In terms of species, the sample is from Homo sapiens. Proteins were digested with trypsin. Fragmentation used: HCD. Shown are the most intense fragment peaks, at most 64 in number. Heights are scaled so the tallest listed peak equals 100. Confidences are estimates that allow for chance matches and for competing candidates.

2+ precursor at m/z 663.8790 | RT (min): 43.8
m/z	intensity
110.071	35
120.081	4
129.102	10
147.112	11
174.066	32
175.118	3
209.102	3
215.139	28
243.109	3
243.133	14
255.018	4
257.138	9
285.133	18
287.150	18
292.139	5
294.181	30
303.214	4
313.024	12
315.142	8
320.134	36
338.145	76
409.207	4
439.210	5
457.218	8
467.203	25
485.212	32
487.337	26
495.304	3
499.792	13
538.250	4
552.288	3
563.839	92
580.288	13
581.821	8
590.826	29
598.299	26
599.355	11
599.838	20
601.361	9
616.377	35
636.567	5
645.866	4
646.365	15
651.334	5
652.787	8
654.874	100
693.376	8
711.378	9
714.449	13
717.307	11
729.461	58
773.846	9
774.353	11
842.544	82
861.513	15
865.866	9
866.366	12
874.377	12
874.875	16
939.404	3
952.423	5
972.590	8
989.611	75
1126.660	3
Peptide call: EAHFLLEALRK [high, 99%]
PTMs: none
Calculated mass: 1325.7456 Da
Mass error: -1.6 ppm
Cleavages seen: 9 of 10
From protein: Cytochrome P450 2E1 (CYP2E1, P05181)
Precursor neutral mass: 1325.743 Da
Annotated peaks: 147.112 y(1) | 303.214 y(2) | 487.337 y(4) | 616.377 y(5) | 729.461 y(6) | 842.544 y(7) | 989.611 y(8) | 495.304 y(8)++ | 1126.660 y(9) | 563.839 y(9)++ | 599.355 y(10)++ | 338.145 b(3) | 485.212 b(4) | 598.299 b(5) | 711.378 b(6) | 590.826 b(10)++ | 129.102 y(1)-H2O | 972.590 y(8)-NH3 | 320.134 b(3)-H2O | 467.203 b(4)-H2O | 580.288 b(5)-H2O | 693.376 b(6)-H2O | 581.821 b(10)-H2O++ | 457.218 a(4) | 654.874 parent-H2O++ | 209.102 int(AH) | 215.139 int(LE-CO) | 243.133 int(LE) | 257.138 int(HF-CO) | 285.133 int(HF) | 110.071 H immonium | 120.081 F immonium